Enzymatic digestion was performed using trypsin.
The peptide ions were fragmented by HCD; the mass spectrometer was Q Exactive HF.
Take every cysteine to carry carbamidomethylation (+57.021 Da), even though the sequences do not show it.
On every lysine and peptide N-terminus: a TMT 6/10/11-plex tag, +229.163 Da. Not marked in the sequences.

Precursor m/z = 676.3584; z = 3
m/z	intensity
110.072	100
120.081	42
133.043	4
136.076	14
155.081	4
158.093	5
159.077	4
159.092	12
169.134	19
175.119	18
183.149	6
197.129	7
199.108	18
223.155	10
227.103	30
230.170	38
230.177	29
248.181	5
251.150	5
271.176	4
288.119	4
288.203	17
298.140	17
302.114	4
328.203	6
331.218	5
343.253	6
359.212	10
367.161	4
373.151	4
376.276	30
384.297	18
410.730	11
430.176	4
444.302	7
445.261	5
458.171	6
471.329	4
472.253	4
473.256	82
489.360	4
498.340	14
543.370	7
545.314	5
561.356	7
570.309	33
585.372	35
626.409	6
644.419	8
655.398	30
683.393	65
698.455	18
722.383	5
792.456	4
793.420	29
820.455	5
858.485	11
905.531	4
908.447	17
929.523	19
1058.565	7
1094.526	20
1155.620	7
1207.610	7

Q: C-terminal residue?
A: That is arginine (R).

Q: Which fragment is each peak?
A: 175.119 [y1], 288.203 [y2], 722.383 [y6], 793.420 [y7], 908.447 [y8], 1094.526 [y9], 1207.610 [y10], 359.212 [b1], 473.256 [b2], 570.309 [b3], 683.393 [b4], 820.455 [b5], 410.730 [b5²⁺], 158.093 [y1-NH3], 271.176 [y2-NH3], 331.218 [a1], 445.261 [a2], 655.398 [a4], 792.456 [a5], 159.077 [internal-TG], 223.155 [internal-IH-CO], 251.150 [internal-IH], 288.119 [internal-TGE], 302.114 [internal-WD], 373.151 [internal-WDA], 110.072 [imm(H)], 120.081 [imm(F)], 159.092 [imm(W)], 230.170 [intact tag]

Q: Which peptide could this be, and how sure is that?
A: ENPIHIWDAFTGELR (very high, 99%)

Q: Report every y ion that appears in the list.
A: y1, y2, y6, y7, y8, y9 and y10.

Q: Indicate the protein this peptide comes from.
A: Telomerase Cajal body protein 1 (WRAP53, Q9BUR4), residues 251 to 265.

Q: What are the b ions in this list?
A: b1, b2, b3, b4 and b5.